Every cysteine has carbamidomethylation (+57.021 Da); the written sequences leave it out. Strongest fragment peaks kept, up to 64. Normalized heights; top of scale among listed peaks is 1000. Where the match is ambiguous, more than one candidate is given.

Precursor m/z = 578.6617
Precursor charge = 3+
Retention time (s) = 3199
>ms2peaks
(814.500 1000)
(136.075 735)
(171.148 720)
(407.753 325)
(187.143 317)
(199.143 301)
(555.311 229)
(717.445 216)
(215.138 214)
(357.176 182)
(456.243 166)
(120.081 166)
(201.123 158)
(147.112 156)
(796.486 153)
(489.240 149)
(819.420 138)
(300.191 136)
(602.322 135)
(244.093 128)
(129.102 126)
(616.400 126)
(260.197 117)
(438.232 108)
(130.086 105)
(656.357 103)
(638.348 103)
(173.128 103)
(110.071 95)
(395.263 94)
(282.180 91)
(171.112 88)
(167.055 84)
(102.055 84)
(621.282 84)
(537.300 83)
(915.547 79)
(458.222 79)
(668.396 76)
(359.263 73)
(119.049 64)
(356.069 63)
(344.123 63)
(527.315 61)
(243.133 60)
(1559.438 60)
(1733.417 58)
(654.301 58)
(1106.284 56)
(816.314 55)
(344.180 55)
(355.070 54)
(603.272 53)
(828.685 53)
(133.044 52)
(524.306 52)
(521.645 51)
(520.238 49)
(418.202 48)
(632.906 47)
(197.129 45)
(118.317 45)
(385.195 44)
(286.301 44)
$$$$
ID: VVTIENYTPTGTVVIK, 0.99
Modified residues: none
Chemical formula: C79H132N18O25
Calculated mass: 1732.9611 Da
Mass error: +1.2 ppm
Bonds covered: 10 of 15
Residues whose order the peaks leave open: I4-N6, G11-V13
Interpreted peaks:
102.055 → immonium E
129.102 → y1-H2O
130.086 → y1-NH3
136.075 → immonium Y
147.112 → y1
171.148 → a2
173.128 → int. VT-CO
187.143 → int. TI-CO
197.129 → int. TI-H2O
199.143 → b2
201.123 → int. VT
215.138 → int. TI
243.133 → int. IE
244.093 → int. EN
260.197 → y2
282.180 → b3-H2O
300.191 → b3
344.180 → int. TIE
357.176 → int. IEN
359.263 → y3
395.263 → b4-H2O
407.753 → y8 2+
456.243 → int. PTGTV
458.222 → int. TIEN
520.238 → int. IENY
524.306 → b5-H2O
555.311 → int. PTGTVV
616.400 → y6
638.348 → b6-H2O
656.357 → b6
717.445 → y7
796.486 → y8-H2O
814.500 → y8
819.420 → b7
915.547 → y9

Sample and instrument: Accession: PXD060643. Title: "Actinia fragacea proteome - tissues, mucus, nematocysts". Organism(s): Actinia fragacea. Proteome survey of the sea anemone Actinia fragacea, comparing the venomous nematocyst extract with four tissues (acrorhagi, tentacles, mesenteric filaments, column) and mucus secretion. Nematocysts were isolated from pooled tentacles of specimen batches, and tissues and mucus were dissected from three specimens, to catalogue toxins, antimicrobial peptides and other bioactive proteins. Experimental condition: extract: SDT buffer protein extract, trypsin digest. Protease used: trypsin. MS used: Q Exactive HF.